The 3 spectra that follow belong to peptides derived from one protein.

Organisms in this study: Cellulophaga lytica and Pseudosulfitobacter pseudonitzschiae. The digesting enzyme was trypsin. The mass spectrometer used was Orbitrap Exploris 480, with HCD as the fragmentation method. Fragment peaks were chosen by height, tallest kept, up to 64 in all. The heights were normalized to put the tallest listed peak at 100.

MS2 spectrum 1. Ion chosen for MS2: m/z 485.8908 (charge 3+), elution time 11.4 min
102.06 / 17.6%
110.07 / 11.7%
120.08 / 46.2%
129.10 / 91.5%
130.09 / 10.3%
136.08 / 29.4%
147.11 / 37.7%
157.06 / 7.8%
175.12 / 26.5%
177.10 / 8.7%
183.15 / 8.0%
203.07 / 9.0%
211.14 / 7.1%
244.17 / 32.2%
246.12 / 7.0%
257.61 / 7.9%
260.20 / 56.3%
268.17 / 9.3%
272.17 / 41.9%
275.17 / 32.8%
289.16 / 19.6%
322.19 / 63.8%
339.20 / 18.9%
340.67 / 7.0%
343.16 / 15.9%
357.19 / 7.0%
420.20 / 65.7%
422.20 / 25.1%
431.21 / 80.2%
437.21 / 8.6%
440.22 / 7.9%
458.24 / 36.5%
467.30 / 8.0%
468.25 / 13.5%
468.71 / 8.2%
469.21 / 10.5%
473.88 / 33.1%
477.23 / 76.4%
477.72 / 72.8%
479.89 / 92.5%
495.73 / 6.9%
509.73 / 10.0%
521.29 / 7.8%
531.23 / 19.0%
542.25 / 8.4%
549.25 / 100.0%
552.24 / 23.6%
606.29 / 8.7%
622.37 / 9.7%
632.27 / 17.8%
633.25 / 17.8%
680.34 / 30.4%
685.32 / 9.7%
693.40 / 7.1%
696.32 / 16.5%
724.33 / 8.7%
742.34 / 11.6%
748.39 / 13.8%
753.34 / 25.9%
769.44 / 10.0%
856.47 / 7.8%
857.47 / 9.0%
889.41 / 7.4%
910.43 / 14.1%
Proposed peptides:
- EDKKSDGFEMNR: 99%
Matched peaks: 102.06 a1, 120.08 imm. F, 175.12 y1, 289.16 y2, 343.16 b6-H2O^2+, 420.20 y3, 479.89 parent-H2O^3+, 509.73 b9-H2O^2+, 531.23 y4-H2O, 542.25 y9^2+, 549.25 y4, 606.29 y10^2+, 632.27 b11-H2O^2+, 685.32 b6-H2O, 696.32 y5, 742.34 b7-H2O, 753.34 y6, 889.41 b8-H2O

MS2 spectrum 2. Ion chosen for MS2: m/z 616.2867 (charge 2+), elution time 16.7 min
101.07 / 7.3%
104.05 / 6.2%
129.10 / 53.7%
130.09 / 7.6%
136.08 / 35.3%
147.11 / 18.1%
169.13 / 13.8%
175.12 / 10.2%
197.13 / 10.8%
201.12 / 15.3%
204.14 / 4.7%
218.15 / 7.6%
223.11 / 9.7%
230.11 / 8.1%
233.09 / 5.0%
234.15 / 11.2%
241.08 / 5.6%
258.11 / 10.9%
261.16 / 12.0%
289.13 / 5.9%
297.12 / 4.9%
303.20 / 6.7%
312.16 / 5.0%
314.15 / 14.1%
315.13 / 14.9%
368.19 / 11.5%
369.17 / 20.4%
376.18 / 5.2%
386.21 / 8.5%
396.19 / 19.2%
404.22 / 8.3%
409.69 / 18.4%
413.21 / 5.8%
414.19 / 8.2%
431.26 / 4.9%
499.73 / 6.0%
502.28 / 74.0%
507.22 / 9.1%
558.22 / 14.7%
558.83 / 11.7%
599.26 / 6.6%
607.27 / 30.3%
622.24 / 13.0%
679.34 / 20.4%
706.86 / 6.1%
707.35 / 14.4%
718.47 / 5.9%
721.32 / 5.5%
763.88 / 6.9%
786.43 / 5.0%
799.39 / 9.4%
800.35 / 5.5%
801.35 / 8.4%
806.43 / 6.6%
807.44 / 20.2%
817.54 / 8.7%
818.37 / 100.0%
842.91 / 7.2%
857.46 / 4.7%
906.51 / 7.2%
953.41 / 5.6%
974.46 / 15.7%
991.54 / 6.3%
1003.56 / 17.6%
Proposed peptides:
- QEGVPVDMDNK: 99%
Matched peaks: 101.07 a1, 104.05 imm. M, 129.10 y1-H2O, 130.09 y1-NH3, 147.11 y1, 169.13 int VP-CO, 197.13 int VP, 230.11 a2, 241.08 b2-NH3, 258.11 b2, 261.16 y2, 297.12 b3-H2O, 312.16 int PVD, 315.13 b3, 376.18 y3, 386.21 a4, 396.19 b4-H2O, 409.69 y7^2+, 414.19 b4, 507.22 y4, 558.22 int PVDMD, 607.27 parent-H2O^2+, 721.32 y6, 801.35 y7-NH3, 818.37 y7, 953.41 b9-H2O, 974.46 y9
Further peaks fit a co-eluting peptide: DLPVKGSSMVAK (2+), giving 218.15 y2, 679.34 y7, 807.44 y8, 906.51 y9, 1003.56 y10

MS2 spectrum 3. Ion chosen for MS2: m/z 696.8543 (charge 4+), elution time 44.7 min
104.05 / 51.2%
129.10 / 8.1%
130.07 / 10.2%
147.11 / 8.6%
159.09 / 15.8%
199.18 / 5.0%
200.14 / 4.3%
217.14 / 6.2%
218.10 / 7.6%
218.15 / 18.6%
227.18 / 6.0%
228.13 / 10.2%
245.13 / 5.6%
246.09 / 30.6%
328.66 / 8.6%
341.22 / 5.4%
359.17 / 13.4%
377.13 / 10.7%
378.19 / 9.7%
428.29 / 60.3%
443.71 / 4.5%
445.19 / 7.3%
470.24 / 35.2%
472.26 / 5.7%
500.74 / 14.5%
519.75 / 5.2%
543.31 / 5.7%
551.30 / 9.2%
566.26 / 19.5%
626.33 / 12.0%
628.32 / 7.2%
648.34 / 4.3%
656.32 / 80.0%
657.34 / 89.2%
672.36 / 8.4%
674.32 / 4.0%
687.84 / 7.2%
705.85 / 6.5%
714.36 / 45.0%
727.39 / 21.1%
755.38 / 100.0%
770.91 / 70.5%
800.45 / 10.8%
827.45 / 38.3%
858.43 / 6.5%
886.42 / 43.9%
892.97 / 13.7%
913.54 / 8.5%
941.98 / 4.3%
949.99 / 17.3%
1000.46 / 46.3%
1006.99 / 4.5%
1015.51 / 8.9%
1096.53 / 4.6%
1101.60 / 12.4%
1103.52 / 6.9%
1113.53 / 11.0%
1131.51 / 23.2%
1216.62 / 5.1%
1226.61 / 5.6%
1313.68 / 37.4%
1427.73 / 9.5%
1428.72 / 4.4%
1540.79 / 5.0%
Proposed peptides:
- RSPEWVMNMILNPDGMLKEDPIAK: 99%
Matched peaks: 104.05 imm. M, 129.10 y1-H2O, 147.11 y1, 159.09 imm. W, 199.18 int IL-CO, 200.14 y2-H2O, 217.14 int MI-CO, 218.10 int MN-CO, 218.15 y2, 227.18 int IL, 228.13 int LN, 245.13 int MI, 246.09 int MN, 328.66 b5^2+, 341.22 int ILN, 359.17 int NMI, 377.13 int MNM, 378.19 b6^2+, 428.29 y4, 443.71 b7^2+, 470.24 b4, 472.26 int NMIL, 500.74 b8^2+, 543.31 y5, 551.30 y10^2+, 566.26 b9^2+, 628.32 a5, 648.34 y12-H2O^2+, 656.32 b5, 657.34 y12^2+, 672.36 y6, 705.85 y13-NH3^2+, 714.36 y13^2+, 727.39 a6, 755.38 b6, 770.91 y14^2+, 800.45 y7, 827.45 y15^2+, 858.43 a7, 886.42 b7, 892.97 y16^2+, 913.54 y8, 949.99 y17^2+, 1000.46 b8, 1006.99 y18-NH3^2+, 1015.51 y18^2+, 1101.60 y10, 1103.52 a9, 1131.51 b9, 1216.62 y11, 1313.68 y12, 1427.73 y13, 1540.79 y14

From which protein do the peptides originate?
Cytochrome c class I (Celly_1057, F0RET1, Cellulophaga lytica).

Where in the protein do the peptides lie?
EDKKSDGFEMNR (22-33), QEGVPVDMDNK (44-54), RSPEWVMNMILNPDGMLKEDPIAK (106-129).

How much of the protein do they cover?
The peptides include 47 of the 160 residues of the protein (29%).